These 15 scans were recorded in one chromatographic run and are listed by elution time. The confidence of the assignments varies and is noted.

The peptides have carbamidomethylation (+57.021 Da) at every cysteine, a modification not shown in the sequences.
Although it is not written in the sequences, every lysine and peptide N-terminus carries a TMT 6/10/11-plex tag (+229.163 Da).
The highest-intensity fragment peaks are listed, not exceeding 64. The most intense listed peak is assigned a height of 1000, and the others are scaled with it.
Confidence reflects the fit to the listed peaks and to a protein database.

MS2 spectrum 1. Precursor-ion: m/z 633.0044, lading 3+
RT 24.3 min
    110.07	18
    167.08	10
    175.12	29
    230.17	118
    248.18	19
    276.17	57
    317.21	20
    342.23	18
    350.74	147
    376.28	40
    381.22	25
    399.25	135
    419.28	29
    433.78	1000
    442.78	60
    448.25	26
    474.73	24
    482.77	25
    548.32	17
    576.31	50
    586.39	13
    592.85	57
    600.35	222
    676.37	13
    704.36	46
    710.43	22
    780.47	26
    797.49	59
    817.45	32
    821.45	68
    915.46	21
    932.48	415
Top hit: SMQQLDPS[Phospho]PARK via the M+1 peak
Confidence: probable, 90%
Calculated monoisotopic mass: 1894.9742 Da
Explained intensity: 69%
Cleavages seen: 8 of 11
Order taken from the database: P7-S8, P9-R11
Peak annotations: 230.17: cleaved tag; 317.21: b1; 342.23: y4-NH3^2+; 350.74: y4^2+; 376.28: y1; 433.78: y6-H3PO4^2+; 448.25: b2; 482.77: y6^2+; 576.31: b3; 586.39: y3-NH3; 676.37: a4; 704.36: b4; 817.45: b5; 915.46: b6-NH3; 932.48: b6

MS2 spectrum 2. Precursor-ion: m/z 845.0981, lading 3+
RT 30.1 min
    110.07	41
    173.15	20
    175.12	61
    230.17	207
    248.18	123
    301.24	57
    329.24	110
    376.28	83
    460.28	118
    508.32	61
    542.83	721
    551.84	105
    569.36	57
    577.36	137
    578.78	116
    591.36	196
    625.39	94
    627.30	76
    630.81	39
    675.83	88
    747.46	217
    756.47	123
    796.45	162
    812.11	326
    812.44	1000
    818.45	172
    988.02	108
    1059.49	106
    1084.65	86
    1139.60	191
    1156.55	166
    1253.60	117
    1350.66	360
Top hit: VMPTKS[Phospho]PPPPGGGNLGMNSR via the M+1 peak
Confidence: probable, 90%
Calculated monoisotopic mass: 2531.2795 Da
Explained intensity: 72%
Cleavages seen: 8 of 19
Order taken from the database: P3-K5, P10-S19
Peak annotations: 175.12: y1; 230.17: cleaved tag; 301.24: a1; 329.24: b1; 460.28: b2; 508.32: b5^2+; 542.83: b6-H3PO4^2+; 578.78: y12^2+; 591.36: b7-H3PO4^2+; 627.30: y13^2+; 675.83: y14^2+; 812.11: parent-H3PO4^3+; 812.44: parent-H3PO4^3+ M+1; 988.02: y18-H3PO4^2+; 1059.49: y11; 1084.65: b6-H3PO4; 1156.55: y12; 1253.60: y13; 1350.66: y14

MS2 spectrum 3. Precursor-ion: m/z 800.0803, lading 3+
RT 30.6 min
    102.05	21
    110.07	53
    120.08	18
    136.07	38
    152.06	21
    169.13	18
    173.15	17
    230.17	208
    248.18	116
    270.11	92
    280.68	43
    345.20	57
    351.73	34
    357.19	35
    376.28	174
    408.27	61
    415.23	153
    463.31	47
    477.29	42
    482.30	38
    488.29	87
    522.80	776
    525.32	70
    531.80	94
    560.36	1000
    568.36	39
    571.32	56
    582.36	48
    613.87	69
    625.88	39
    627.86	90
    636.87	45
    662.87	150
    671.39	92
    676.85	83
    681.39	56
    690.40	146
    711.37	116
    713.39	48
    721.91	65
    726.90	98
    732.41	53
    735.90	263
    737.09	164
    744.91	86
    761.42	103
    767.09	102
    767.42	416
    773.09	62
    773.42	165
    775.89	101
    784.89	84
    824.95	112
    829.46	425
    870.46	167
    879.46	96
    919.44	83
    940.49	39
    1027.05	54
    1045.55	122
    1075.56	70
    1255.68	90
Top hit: DKLCS[Phospho]PLSEPGDPSK via the M+1 peak
Confidence: confident, 99%
Calculated monoisotopic mass: 2396.2267 Da
Explained intensity: 68%
Cleavages seen: 11 of 14
Order taken from the database: P6-L7, S8-E9, G11-D12
Peak annotations: 102.05: imm E; 230.17: cleaved tag; 270.11: int. PGD; 280.68: y3^2+; 345.20: b1; 351.73: b2^2+; 376.28: y1; 408.27: b3^2+; 415.23: y6^2+; 463.31: y2; 488.29: b4^2+; 522.80: b5-H3PO4^2+; 560.36: y3; 571.32: b6-H3PO4^2+; 627.86: b7-H3PO4^2+; 671.39: b8-H3PO4^2+; 676.85: b7^2+; 711.37: b8-H2O^2+; 732.41: y5; 735.90: b9-H3PO4^2+; 767.09: parent-H3PO4^3+; 767.42: parent-H3PO4^3+ M+1; 775.89: b9-H2O^2+; 784.89: b9^2+; 829.46: y6; 870.46: b12-H3PO4^2+; 919.44: b12^2+; 940.49: y7-H2O; 1255.68: y10

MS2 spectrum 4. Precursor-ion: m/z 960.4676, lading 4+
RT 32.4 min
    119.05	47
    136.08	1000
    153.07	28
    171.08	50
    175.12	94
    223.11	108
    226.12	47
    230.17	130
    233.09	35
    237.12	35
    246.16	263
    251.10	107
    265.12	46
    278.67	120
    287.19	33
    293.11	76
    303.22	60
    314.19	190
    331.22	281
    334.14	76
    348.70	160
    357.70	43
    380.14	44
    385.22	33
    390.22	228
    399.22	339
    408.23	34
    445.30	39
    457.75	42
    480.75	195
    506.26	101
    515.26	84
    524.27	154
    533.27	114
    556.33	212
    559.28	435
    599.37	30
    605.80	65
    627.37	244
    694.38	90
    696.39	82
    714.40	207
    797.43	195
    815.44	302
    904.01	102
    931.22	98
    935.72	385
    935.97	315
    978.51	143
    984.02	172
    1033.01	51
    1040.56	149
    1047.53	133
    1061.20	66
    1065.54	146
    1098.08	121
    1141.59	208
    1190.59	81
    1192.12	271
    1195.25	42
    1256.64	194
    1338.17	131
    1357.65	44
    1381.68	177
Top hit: TPQASTYSYETSDLCYTAEKKS[Phospho]PSEAR via the M+1 peak
Confidence: probable, 90%
Other contenders: TPQASTYSYETSDLCYT[Phospho]AEKKSPSEAR via the M+1 peak - unlikely, 10%
Same sequence; the site is what is uncertain.
Calculated monoisotopic mass: 3836.8425 Da
Explained intensity: 74%
Cleavages seen: 13 of 26
Order taken from the database: P2-Q3, Y9-E10, S12-L14, C15-S22, P23-E25
Peak annotations under the best match: 136.08: imm Y; 175.12: y1; 223.11: y4-NH3^2+; 226.12: int. PQ; 230.17: cleaved tag; 233.09: int. YS-H2O; 237.12: int. TY-CO; 246.16: y2; 251.10: int. YS; 265.12: int. TY; 293.11: int. YE; 303.22: a1; 331.22: b1; 380.14: int. SYE; 556.33: b3; 559.28: y5; 599.37: a4; 627.37: b4; 696.39: b5-H2O; 714.40: b5; 797.43: b6-H2O; 815.44: b6; 904.01: y12-H3PO4^2+; 935.72: parent-H3PO4^4+; 935.97: parent-H3PO4^4+ M+1; 978.51: b7; 984.02: y13-H3PO4^2+; 1033.01: y13^2+; 1040.56: y14-H3PO4^2+; 1047.53: b8-H2O; 1065.54: b8; 1098.08: y15-H3PO4^2+; 1141.59: y16-H3PO4^2+; 1190.59: y16^2+; 1192.12: y17-H3PO4^2+; 1256.64: y18-H3PO4^2+; 1338.17: y19-H3PO4^2+; 1357.65: b10; 1381.68: y20-H3PO4^2+

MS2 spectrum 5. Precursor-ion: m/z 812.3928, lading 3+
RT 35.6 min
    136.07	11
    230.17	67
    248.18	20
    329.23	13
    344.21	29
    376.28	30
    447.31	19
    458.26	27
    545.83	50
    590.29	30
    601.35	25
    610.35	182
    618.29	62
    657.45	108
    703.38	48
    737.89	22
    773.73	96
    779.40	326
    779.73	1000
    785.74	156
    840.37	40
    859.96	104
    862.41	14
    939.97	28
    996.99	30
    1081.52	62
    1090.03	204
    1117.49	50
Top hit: NNCPFS[Phospho]ADENYRPLAK via the M+1 peak
Confidence: confident, 99%
Calculated monoisotopic mass: 2433.1554 Da
Explained intensity: 81%
Cleavages seen: 10 of 15
Order taken from the database: P4-F5, A7-D8, N10-R12, P13-L14
Peak annotations: 136.07: imm Y; 230.17: cleaved tag; 329.23: y4^2+; 344.21: b1; 376.28: y1; 447.31: y2; 458.26: b2; 545.83: y7^2+; 590.29: a3; 601.35: y8-H2O^2+; 610.35: y8^2+; 618.29: b3; 657.45: y4; 703.38: y10^2+; 737.89: y11-H3PO4^2+; 779.40: parent-H3PO4^3+; 779.73: parent-H3PO4^3+ M+1; 840.37: b12-H3PO4^2+; 859.96: y13-H3PO4^2+; 862.41: b5; 939.97: y14-H3PO4^2+; 996.99: y15-H3PO4^2+; 1117.49: b8-H3PO4

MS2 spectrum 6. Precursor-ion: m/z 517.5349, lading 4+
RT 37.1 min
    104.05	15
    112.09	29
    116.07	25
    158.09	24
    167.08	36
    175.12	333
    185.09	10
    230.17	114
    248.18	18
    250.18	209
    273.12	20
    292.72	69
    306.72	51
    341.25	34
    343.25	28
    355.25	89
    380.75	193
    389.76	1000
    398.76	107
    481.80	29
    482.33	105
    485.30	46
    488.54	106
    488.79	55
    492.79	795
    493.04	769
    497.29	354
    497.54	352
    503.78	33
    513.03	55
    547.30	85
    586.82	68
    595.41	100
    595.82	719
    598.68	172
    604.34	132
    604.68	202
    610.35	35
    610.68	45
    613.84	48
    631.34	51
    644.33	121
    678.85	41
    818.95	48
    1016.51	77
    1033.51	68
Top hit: LRLPS[Phospho]PSMDKIDR via the M+1 peak
Confidence: probable, 95%
Calculated monoisotopic mass: 2065.1161 Da
Explained intensity: 70%
Cleavages seen: 9 of 12
Order taken from the database: M8-D9, K10-D12
Peak annotations: 104.05: imm M; 112.09: imm R-NH3; 158.09: y1-NH3; 167.08: int. PS-H2O; 175.12: y1; 185.09: int. PS; 230.17: cleaved tag; 250.18: b2^2+; 273.12: y2-NH3; 306.72: b3^2+; 343.25: b1; 355.25: b4^2+; 380.75: y4^2+; 389.76: b5-H3PO4^2+; 481.80: b7-H3PO4^2+; 482.33: b2-NH3; 492.79: parent-H3PO4^4+; 493.04: parent-H3PO4^4+ M+1; 503.78: y6^2+; 513.03: parent-NH3^4+; 547.30: y7^2+; 586.82: y8-H2O^2+; 595.41: b3-NH3; 595.82: y8^2+; 631.34: b12^3+; 678.85: y10-H3PO4^2+

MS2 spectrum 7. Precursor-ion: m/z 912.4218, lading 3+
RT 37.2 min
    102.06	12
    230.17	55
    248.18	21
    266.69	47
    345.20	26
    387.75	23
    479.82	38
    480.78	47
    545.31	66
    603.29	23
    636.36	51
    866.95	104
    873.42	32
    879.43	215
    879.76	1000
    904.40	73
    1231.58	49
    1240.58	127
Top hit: DSGNWDTSGSELS[Phospho]EGELEKR via the M+1 peak
Confidence: likely, 65%
Other contenders: DSGNWDTS[Phospho]GSELSEGELEKR via the M+1 peak - unlikely, 10%; DSGNWDTSGS[Phospho]ELSEGELEKR via the M+1 peak - unlikely, 10%
Same sequence; the site is what is uncertain.
Peak annotations under the best match: 102.06: imm E; 230.17: cleaved tag; 266.69: y2^2+; 345.20: b1; 387.75: y4^2+; 480.78: y6^2+; 545.31: y7^2+; 603.29: b4; 636.36: y9-H3PO4^2+; 866.95: y14-H3PO4^2+; 879.43: parent-H3PO4^3+; 879.76: parent-H3PO4^3+ M+1; 904.40: b6; 1231.58: b19-H3PO4^2+

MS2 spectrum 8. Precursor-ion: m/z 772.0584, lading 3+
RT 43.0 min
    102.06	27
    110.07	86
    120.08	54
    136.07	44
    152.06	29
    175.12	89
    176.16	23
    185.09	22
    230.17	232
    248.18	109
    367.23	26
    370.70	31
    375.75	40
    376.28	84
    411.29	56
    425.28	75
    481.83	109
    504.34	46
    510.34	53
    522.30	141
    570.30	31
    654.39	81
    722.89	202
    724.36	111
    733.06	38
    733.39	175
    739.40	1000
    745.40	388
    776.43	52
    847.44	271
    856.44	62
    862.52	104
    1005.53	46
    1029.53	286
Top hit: YKVLGSSNS[Phospho]DSDLFSR via the M+1 peak
Confidence: likely, 70%
Other contenders: YKVLGSS[Phospho]NSDSDLFSR via the M+1 peak - unlikely, 10%; YKVLGS[Phospho]SNSDSDLFSR via the M+1 peak - unlikely, 10%
Same sequence; the site is what is uncertain.
Peak annotations under the best match: 120.08: imm F; 136.07: imm Y; 175.12: y1; 230.17: cleaved tag; 367.23: b2-NH3^2+; 375.75: b2^2+; 425.28: b3^2+; 481.83: b4^2+; 510.34: b5^2+; 522.30: y4; 654.39: b8^2+; 724.36: y6; 847.44: b12-H3PO4^2+

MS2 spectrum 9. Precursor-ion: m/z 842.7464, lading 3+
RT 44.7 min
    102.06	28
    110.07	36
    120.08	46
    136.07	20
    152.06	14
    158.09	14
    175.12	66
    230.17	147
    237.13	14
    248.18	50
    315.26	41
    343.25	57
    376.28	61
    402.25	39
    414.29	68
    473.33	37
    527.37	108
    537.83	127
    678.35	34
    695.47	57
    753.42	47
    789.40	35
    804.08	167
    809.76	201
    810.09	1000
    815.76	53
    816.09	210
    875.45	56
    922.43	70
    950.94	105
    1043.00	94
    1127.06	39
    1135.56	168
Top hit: IALPAPRGS[Phospho]GTASDDEFENLR via the M+1 peak
Confidence: likely, 75%
Other contenders: IALPAPRGSGTAS[Phospho]DDEFENLR via the M+1 peak - unlikely, 10%
Same sequence; the site is what is uncertain.
Peak annotations under the best match: 102.06: imm E; 120.08: imm F; 158.09: y1-NH3; 175.12: y1; 230.17: cleaved tag; 315.26: a1; 343.25: b1; 402.25: y3; 414.29: b2; 527.37: b3; 537.83: b9-H3PO4^2+; 678.35: y5; 695.47: b5; 753.42: b14-H3PO4^2+; 809.76: parent-H3PO4^3+; 810.09: parent-H3PO4^3+ M+1; 875.45: b16-H3PO4^2+; 922.43: y7; 950.94: y18-H3PO4^2+; 1043.00: y20-H3PO4^2+

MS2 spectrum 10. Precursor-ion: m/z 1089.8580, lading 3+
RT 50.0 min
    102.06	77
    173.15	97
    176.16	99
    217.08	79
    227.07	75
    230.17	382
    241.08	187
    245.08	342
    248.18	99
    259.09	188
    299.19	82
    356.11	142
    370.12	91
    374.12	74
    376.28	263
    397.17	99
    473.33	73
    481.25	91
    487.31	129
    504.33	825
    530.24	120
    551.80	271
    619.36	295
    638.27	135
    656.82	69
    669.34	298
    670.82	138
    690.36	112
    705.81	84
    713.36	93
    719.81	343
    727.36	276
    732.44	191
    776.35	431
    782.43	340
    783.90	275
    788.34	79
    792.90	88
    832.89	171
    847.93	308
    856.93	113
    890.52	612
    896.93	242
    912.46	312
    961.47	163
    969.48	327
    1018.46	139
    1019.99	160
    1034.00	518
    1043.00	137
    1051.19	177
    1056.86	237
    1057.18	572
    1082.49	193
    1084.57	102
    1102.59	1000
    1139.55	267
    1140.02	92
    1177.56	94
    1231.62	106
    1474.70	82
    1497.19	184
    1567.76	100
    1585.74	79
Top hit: S[Phospho]YIDRDSEYLLQENEPDGTLDQK via the M+1 peak
Confidence: confident, 99%
Calculated monoisotopic mass: 3265.5433 Da
Explained intensity: 64%
Cleavages seen: 15 of 22
Order taken from the database: Y2-D4, R5-D6, S7-E8, E13-N14, P16-D17, G18-T19
Peak annotations: 102.06: imm E; 217.08: int. SE; 230.17: cleaved tag; 376.28: y1; 397.17: b1; 481.25: b6-H3PO4^2+; 487.31: y2-NH3; 504.33: y2; 530.24: b6^2+; 551.80: y8^2+; 619.36: y3; 638.27: b8^2+; 670.82: b9-H3PO4^2+; 690.36: b4-H3PO4; 719.81: b9^2+; 727.36: b10-H3PO4^2+; 732.44: y4; 776.35: b10^2+; 783.90: b11-H3PO4^2+; 788.34: b4; 832.89: b11^2+; 847.93: b12-H3PO4^2+; 890.52: y6; 896.93: b12^2+; 912.46: b13-H3PO4^2+; 969.48: b14-H3PO4^2+; 1018.46: b14^2+; 1034.00: b15-H3PO4^2+; 1056.86: parent-H3PO4^3+; 1102.59: y8; 1177.56: b8-H3PO4; 1585.74: y12-NH3

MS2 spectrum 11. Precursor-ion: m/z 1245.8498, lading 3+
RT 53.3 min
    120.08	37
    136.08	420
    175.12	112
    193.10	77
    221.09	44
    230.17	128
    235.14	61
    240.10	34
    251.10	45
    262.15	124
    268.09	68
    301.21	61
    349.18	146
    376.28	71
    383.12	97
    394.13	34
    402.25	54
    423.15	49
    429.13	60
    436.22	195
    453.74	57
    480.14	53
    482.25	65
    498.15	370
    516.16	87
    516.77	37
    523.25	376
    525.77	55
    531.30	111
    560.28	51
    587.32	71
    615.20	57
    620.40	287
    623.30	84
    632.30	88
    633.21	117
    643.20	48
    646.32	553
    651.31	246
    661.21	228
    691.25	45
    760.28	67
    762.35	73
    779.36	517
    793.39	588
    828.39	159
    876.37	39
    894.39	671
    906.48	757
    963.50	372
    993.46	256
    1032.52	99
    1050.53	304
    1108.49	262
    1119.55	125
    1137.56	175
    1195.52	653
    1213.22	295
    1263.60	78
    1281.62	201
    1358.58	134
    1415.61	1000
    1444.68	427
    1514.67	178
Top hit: ATEDFLGSSSGYSS[Phospho]EDDYVGYSDVDQQSSSSR via the M+1 peak
Confidence: possible, 60%
Other contenders: ATEDFLGSSSGYS[Phospho]SEDDYVGYSDVDQQSSSSR via the M+1 peak - unlikely, 25%; ATEDFLGSSSGYSSEDDY[Phospho]VGYSDVDQQSSSSR via the M+1 peak - unlikely, 5%
Same sequence; the site is what is uncertain.
Peak annotations under the best match: 120.08: imm F; 136.08: imm Y; 175.12: y1; 193.10: int. GY-CO; 221.09: int. GY; 230.17: cleaved tag; 251.10: int. YS; 262.15: y2; 301.21: b1; 349.18: y3; 394.13: int. DDY; 402.25: b2; 423.15: int. GYSD; 436.22: y4; 523.25: y5; 531.30: b3; 646.32: b4; 651.31: y6; 779.36: y7; 793.39: b5; 894.39: y8; 906.48: b6; 963.50: b7; 993.46: y9; 1032.52: b8-H2O; 1050.53: b8; 1108.49: y10; 1119.55: b9-H2O; 1137.56: b9; 1195.52: y11; 1263.60: b11-H2O; 1281.62: b11; 1358.58: y12; 1415.61: y13; 1444.68: b12; 1514.67: y14

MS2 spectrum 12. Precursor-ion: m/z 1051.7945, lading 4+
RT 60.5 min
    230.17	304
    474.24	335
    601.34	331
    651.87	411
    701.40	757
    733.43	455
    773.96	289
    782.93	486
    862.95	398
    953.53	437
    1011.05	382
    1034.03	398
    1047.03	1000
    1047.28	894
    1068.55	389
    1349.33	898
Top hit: EDIQKETVYCLNDDDETEVLKEDIIQGFR via the M+2 peak
Confidence: probable, 90%
Calculated monoisotopic mass: 4201.1345 Da
Explained intensity: 89%
Cleavages seen: 11 of 28
Order taken from the database: E1-D2, I3-E6, L11-D13, E16-E18, V19-D23, I24-R29
Peak annotations: 230.17: cleaved tag; 474.24: b2; 601.34: b6^2+; 651.87: b7^2+; 701.40: b8^2+; 733.43: y6; 773.96: y11^2+; 782.93: b9^2+; 862.95: b10^2+; 953.53: y14^2+; 1011.05: y15^2+; 1034.03: b13^2+; 1047.03: parent-NH3^4+; 1047.28: parent-NH3^4+ M+1; 1068.55: y16^2+

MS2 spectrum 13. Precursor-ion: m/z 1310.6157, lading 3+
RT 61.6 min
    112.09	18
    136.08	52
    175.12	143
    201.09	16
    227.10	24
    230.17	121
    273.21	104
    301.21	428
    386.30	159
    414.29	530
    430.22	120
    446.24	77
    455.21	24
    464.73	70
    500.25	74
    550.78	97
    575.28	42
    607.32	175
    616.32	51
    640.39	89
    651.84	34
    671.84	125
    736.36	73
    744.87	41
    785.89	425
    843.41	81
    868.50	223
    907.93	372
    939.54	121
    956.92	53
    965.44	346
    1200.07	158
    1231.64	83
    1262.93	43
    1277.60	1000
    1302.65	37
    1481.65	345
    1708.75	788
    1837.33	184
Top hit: AIPELDAYEAEGLALDDEDVEELTAS[Phospho]QREAAER via the M+2 peak
Confidence: probable, 95%
Other contenders: AIPELDAYEAEGLALDDEDVEELT[Phospho]ASQREAAER via the M+2 peak - unlikely, 5%
Same sequence; the site is what is uncertain.
Calculated monoisotopic mass: 3926.8149 Da
Explained intensity: 64%
Cleavages seen: 11 of 32
Order taken from the database: P3-E4, L5-D6, Y8-E9, A10-D17, E18-S26, Q27-R28, A30-E32
Peak annotations under the best match: 112.09: imm R-NH3; 136.08: imm Y; 175.12: y1; 201.09: int. EA; 227.10: int. PE; 230.17: cleaved tag; 273.21: a1; 301.21: b1; 386.30: a2; 414.29: b2; 430.22: y7^2+; 446.24: y4; 455.21: int. PELD; 464.73: y8-H3PO4^2+; 500.25: y9-H3PO4^2+; 550.78: y10-H3PO4^2+; 575.28: y5; 607.32: y11-H3PO4^2+; 640.39: b4; 671.84: y12-H3PO4^2+; 736.36: y13-H3PO4^2+; 785.89: y14-H3PO4^2+; 843.41: y15-H3PO4^2+; 868.50: b6; 907.93: y16-H3PO4^2+; 939.54: b7; 956.92: y16^2+; 965.44: y17-H3PO4^2+; 1200.07: y22-H3PO4^2+; 1231.64: b9

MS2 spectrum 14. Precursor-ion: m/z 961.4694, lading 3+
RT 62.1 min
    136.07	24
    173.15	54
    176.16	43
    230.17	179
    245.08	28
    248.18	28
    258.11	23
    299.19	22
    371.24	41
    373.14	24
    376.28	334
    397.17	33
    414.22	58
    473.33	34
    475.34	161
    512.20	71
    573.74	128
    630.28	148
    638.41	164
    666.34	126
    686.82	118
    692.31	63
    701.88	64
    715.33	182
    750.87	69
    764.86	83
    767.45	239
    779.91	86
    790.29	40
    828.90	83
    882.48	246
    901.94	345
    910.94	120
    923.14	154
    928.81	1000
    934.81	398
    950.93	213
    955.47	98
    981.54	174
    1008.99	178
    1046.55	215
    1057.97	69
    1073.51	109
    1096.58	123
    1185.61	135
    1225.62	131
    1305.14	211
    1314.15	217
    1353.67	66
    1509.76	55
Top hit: S[Phospho]DYDREALLGVQEDVDEYVK via the M+1 peak
Confidence: confident, 99%
Calculated monoisotopic mass: 2880.3836 Da
Explained intensity: 65%
Cleavages seen: 16 of 19
Order taken from the database: Y3-D4, R5-A7
Peak annotations: 136.07: imm Y; 230.17: cleaved tag; 245.08: int. ED; 258.11: int. QE; 373.14: int. QED; 376.28: y1; 397.17: b1; 414.22: b2-H3PO4; 475.34: y2; 512.20: b2; 573.74: b7^2+; 630.28: b8^2+; 638.41: y3; 666.34: b10-H3PO4^2+; 686.82: b9^2+; 692.31: b4-H3PO4; 715.33: b10^2+; 764.86: b11^2+; 767.45: y4; 779.91: b12-H3PO4^2+; 790.29: b4; 828.90: b12^2+; 882.48: y5; 901.94: b14-H3PO4^2+; 950.93: b14^2+; 955.47: parent-NH3^3+; 981.54: y6; 1008.99: b16-H3PO4^2+; 1046.55: y16^2+; 1057.97: b16^2+; 1073.51: b17-H3PO4^2+; 1096.58: y7; 1185.61: y18^2+; 1225.62: y8; 1353.67: y9; 1509.76: y11

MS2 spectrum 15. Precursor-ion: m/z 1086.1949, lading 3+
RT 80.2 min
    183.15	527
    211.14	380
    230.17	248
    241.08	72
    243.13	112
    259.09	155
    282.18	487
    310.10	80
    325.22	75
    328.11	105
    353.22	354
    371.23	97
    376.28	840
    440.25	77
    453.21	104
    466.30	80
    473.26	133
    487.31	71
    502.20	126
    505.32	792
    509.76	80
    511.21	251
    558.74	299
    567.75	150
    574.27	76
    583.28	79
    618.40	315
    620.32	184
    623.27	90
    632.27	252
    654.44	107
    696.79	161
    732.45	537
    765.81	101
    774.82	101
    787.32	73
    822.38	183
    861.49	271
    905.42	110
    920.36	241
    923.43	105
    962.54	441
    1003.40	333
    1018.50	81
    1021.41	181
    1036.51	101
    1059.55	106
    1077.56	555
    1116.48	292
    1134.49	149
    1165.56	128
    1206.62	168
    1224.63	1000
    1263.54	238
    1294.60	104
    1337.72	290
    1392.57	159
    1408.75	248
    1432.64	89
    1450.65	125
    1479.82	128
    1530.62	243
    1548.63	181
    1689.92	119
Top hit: SSS[Phospho]FSDTLEESSPIAAIFDTENLEK via the M+1 peak
Confidence: unlikely, 35%
Other contenders: S[Phospho]SSFSDTLEESSPIAAIFDTENLEK via the M+1 peak - unlikely, 35%; SS[Phospho]SFSDTLEESSPIAAIFDTENLEK via the M+1 peak - unlikely, 30%
Same sequence; the site is what is uncertain.
Peak annotations under the best match: 183.15: int. PI-CO; 211.14: int. PI; 230.17: cleaved tag; 241.08: int. EE-H2O; 243.13: int. LE; 259.09: int. EE; 282.18: int. PIA; 353.22: int. PIAA; 376.28: y1; 466.30: int. PIAAI; 473.26: b3-H3PO4; 487.31: y2-H2O; 505.32: y2; 618.40: y3; 620.32: b4-H3PO4; 732.45: y4; 787.32: b5-H2O; 822.38: b6-H3PO4; 861.49: y5; 920.36: b6; 923.43: b7-H3PO4; 962.54: y6; 1003.40: b7-H2O; 1021.41: b7; 1036.51: b8-H3PO4; 1059.55: y7-H2O; 1077.56: y7; 1116.48: b8-H2O; 1134.49: b8; 1165.56: b9-H3PO4; 1206.62: y8-H2O; 1224.63: y8; 1263.54: b9; 1294.60: b10-H3PO4; 1337.72: y9; 1392.57: b10; 1408.75: y10; 1548.63: b12-H2O; 1689.92: y13

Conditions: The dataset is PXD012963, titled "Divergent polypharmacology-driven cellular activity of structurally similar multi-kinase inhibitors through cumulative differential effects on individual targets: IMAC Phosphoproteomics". Source species: Homo sapiens. The study compares two structurally related multi-kinase inhibitors, foretinib and cabozantinib, in lung cancer cells to explain their different anticancer activity. This dataset holds IMAC phosphoproteomics of H1155 cells treated with either drug or DMSO in duplicate, with all six samples combined in one TMT 6-plex pool and split into fractions. The peptides come from proteins digested with trypsin. The instrument used was Q Exactive.